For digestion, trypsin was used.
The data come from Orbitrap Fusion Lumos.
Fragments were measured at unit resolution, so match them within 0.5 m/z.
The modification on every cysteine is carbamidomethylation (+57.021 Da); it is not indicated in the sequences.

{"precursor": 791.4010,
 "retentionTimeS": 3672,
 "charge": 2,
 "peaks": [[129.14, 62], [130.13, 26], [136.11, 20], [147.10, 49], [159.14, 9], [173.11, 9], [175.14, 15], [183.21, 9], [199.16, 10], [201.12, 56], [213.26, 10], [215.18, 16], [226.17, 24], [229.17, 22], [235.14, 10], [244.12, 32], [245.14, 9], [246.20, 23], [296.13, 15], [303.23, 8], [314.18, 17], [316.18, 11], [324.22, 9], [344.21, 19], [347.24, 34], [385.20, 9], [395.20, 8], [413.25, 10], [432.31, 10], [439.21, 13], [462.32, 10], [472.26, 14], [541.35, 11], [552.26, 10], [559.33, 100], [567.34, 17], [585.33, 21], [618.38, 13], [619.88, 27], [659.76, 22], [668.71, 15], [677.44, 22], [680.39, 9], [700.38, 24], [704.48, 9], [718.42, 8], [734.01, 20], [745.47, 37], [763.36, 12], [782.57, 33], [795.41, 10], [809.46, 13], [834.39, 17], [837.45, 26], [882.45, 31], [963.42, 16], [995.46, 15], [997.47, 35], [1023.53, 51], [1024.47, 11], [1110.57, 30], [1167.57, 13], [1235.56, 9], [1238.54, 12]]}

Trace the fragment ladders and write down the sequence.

Charge 2+ and m/z 791.4010 put the neutral mass of the precursor at 1580.787 Da.

y series, read from the C-terminus, starting from water plus a proton (19.018):
y1 147.10: +128.08 = K/Q
y2 246.20: +99.10 = V
y3 347.24: +101.04 = T
y4 462.32: +115.08 = D
y5 559.33: +97.01 = P
y6 745.47: +186.14 = W
y7 882.45: +136.98 = H
y8 997.47: +115.02 = D
y9 1110.57: +113.10 = L/I
y10 1238.54: +127.97 = K/Q
Intact peptide (MH+) less the final y ion: 343.25 = residues left unassigned

Reading from the N-terminal end, the b series starts at a proton (1.007):
b2 229.17: +228.16 = a mass that would fit D + L/I, or E + V, or M + P, or N + N
b3 344.21: +115.04 = D
b4 472.26: +128.05 = K/Q
b5 585.33: +113.07 = L/I
b6 700.38: +115.05 = D
b7 837.45: +137.07 = H
b8 1023.53: +186.08 = W
b10 1235.56: +212.03 = a mass that would fit D + P, or L/I + V
Going from the last b ion to the whole peptide (MH+ minus water): 328.22 = residues left unassigned

From these steps alone: [228.16]D(K/Q)LDHWPDTV(K/Q). Mass does not tell L from I, so L stands for either.

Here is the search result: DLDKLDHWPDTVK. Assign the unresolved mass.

Gap 228.16 -> DL (228.111)
Peptide mass: 1580.783 Da (calculated).

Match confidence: 99%
Fragment ions: y1-H2O (129.14), y1 (147.10), W immonium (159.14), a2 (201.12), b2 (229.17), y2 (246.20), a3 (316.18), b3 (344.21), y3 (347.24), y4 (462.32), b4 (472.26), y5-H2O (541.35), y5 (559.33), b5-H2O (567.34), b5 (585.33), y10++ (619.88), y11++ (677.44), b6 (700.38), y12++ (734.01), y6 (745.47), p-H2O++ (782.57), a7 (809.46), b7 (837.45), y7 (882.45), a8 (995.46), y8 (997.47), b8 (1023.53), b8 isotope (1024.47), y9 (1110.57), b10 (1235.56), y10 (1238.54)